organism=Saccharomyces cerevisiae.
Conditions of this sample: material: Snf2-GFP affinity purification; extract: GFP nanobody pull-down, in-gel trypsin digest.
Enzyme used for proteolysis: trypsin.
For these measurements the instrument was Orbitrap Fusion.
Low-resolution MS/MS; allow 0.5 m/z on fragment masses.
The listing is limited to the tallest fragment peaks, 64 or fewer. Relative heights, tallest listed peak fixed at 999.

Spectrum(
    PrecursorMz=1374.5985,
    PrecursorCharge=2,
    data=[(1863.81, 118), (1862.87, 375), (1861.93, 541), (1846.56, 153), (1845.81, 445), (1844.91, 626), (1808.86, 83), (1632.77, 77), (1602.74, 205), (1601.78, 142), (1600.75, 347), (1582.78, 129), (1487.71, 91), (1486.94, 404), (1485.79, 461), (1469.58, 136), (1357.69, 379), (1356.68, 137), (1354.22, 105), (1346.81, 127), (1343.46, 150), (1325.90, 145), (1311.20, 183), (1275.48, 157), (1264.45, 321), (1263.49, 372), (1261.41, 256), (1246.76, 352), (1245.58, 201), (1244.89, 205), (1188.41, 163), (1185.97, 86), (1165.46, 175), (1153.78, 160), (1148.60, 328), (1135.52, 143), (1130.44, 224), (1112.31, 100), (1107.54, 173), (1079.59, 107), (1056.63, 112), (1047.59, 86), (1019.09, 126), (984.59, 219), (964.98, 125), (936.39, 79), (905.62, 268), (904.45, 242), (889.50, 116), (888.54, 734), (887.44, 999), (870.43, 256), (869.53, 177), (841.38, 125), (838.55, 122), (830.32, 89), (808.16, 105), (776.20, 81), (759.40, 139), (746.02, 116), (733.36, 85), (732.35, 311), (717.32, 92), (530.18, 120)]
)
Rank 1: KYDEITHPPSTTDDEN[+0.9840]GDKNDNGGK
Estimated probability: 0.55
Runners-up: KYDEITHPPSTTDDENGDKNDN[+0.9840]GGK [0.30]
Protein match: SWI/SNF complex subunit SWI3 (SWI3, P32591); Location: 463-487; Taxon: Saccharomyces cerevisiae
Peak identities (best match): 732.35 is y7+, 869.53 is b7-H2O+, 870.43 is b7-NH3+, 887.44 is b7+, 904.45 is y9+, 984.59 is b8+, 1130.44 is y11-H2O+ or b20++, 1148.60 is y11+, 1245.58 is y12-H2O+, 1263.49 is y12+, 1264.45 is y12+ iso1, 1485.79 is b13+, 1486.94 is b13+ iso1, 1582.78 is b14-H2O+, 1600.75 is b14+, 1601.78 is b14+ iso1, 1844.91 is b16+, 1845.81 is b16+ iso1, 1861.93 is y18+, 1862.87 is y18+ iso1